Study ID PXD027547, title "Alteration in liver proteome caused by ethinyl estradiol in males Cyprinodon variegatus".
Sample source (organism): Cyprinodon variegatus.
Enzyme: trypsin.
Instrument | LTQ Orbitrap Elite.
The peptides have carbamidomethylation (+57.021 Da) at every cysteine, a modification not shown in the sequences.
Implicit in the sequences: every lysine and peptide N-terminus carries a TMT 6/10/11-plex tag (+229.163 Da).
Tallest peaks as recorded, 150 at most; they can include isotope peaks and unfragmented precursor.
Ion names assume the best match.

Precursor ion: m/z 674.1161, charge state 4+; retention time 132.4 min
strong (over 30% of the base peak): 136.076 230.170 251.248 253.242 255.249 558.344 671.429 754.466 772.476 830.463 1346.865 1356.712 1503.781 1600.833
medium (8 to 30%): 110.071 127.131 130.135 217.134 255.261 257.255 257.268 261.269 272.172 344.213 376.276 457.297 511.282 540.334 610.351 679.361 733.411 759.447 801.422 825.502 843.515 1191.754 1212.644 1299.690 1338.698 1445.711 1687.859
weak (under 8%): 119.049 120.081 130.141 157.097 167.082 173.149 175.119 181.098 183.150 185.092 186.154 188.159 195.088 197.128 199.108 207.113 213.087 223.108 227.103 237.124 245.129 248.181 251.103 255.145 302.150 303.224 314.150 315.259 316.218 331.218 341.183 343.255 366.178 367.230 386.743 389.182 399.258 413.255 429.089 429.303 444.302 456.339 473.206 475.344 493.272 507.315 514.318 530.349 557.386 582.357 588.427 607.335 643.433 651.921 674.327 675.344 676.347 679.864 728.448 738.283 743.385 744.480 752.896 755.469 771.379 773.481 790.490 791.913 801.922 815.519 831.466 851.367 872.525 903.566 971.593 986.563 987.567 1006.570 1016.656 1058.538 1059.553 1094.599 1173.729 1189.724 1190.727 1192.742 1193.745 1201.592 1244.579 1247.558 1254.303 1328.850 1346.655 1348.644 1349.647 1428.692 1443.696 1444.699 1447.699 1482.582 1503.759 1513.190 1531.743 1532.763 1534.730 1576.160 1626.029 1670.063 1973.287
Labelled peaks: 376.276 = y_1+ +K; 507.315 = y_2+ +M; 733.411 = y_4+ +PE; 830.463 = y_5+ +P; 986.563 = y_6+ +R; 1299.690 = y_9+ +SPE; 1356.712 = y_10+ +G; 1503.781 = y_11+ +F; 1600.833 = y_12+ +P; 1687.859 = y_13+ +S; 344.213 = b_1+ +N; 457.297 = b_2+ +I; 558.344 = b_3+ +T; 671.429 = b_4+ +L; 772.476 = b_5+ +T; 843.515 = b_6+ +A; 1006.570 = b_7+ +Y; 1338.698 = y_10-H2O+; 743.385 = y_11-H2O++; 791.913 = y_12-H2O++; 540.334 = b_3-H2O+; 754.466 = b_5-H2O+; 825.502 = b_6-H2O+; 316.218 = a_1+; 429.303 = a_2+; 530.349 = a_3+; 643.433 = a_4+; 744.480 = a_5+; 815.519 = a_6+; 157.097 = int. SP-CO; 167.082 = int. SP-H2O; 185.092 = int. SP; 199.108 = int. PE-CO; 217.134 = int. PF-CO; 223.108 = int. YS-CO; 227.103 = int. PE; 245.129 = int. PF; 251.103 = int. YS; 302.150 = int. PFG; 389.182 = int. SPFG; 120.081 = F immonium; 136.076 = Y immonium; 230.170 = cleaved tag; 127.131 = tag reporter; 130.135 = tag reporter; 130.141 = tag reporter; 755.469 = b_5-H2O+ isotope; 773.481 = b_5+ isotope; 831.466 = y_5+ isotope; 987.567 = y_6+ isotope
Shortlist:
1) NITLTAYSPFGSPERPPEMK: 99%
Monoisotopic mass: 2692.4300 Da
Mass error: +2.0 ppm
Precursor neutral mass: 2692.435 Da
Residues whose order the peaks leave open: S12-E14, P17-E18